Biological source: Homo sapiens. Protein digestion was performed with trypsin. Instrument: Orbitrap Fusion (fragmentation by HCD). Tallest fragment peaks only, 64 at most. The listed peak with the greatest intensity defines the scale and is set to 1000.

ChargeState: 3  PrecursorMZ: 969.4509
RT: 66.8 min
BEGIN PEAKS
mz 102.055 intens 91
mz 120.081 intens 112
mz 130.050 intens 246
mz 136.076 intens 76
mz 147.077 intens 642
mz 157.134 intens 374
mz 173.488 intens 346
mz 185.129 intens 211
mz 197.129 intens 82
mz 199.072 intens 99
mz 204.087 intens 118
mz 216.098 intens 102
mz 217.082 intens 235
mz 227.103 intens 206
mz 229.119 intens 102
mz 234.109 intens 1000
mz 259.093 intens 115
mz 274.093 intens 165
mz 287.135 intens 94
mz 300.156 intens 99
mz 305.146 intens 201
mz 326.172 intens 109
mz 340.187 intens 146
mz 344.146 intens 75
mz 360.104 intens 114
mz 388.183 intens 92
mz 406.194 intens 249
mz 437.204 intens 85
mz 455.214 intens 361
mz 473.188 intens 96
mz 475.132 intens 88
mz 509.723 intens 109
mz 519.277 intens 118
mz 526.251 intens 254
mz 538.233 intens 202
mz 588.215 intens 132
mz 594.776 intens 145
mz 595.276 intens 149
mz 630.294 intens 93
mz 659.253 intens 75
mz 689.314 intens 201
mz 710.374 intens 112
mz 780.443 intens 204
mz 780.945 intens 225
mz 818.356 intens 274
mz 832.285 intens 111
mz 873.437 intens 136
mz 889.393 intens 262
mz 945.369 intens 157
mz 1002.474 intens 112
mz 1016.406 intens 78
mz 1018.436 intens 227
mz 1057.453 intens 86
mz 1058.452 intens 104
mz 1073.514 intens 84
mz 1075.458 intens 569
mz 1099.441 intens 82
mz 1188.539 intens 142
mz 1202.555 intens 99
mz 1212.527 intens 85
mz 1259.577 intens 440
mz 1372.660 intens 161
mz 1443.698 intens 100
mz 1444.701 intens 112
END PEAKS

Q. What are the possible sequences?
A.
- AIPELDAYEAEGLALDDEDVEELTASQ, 0.98

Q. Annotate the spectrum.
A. 234.11 is y2 | 147.08 is y1 | 1259.58 is b12 | 157.13 is a2 | 455.21 is int(PELD) | 526.25 is int(PELDA) | 406.19 is y4 | 130.05 is y1-NH3 | 217.08 is y2-NH3 | 185.13 is b2 | 227.10 is int(PE) | 305.15 is y3 | 689.31 is int(PELDAY) | 1372.66 is b13 | 340.19 is int(IPE) | 873.44 is b8 | 519.28 is y5 | 259.09 is int(EE) | 360.10 is int(DDE) | 1002.47 is b9 | 710.37 is b7 | 1444.70 is b14 isotope | 216.10 is y2-H2O | 229.12 is int(LD) | 1443.70 is b14 | 300.16 is int(LDA) | 1202.56 is b11 | 473.19 is int(LDDE) | 287.14 is y3-H2O | 388.18 is y4-H2O | 102.06 is Imm-E | 475.13 is int(DDED) | 1073.51 is b10 | 136.08 is Imm-Y | 344.15 is int(LDD)

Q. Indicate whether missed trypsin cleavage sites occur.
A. The peptide contains none.

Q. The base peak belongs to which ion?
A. The ion at m/z 234.109 is y2, corresponding to the last 2 residues (SQ), charge 1+.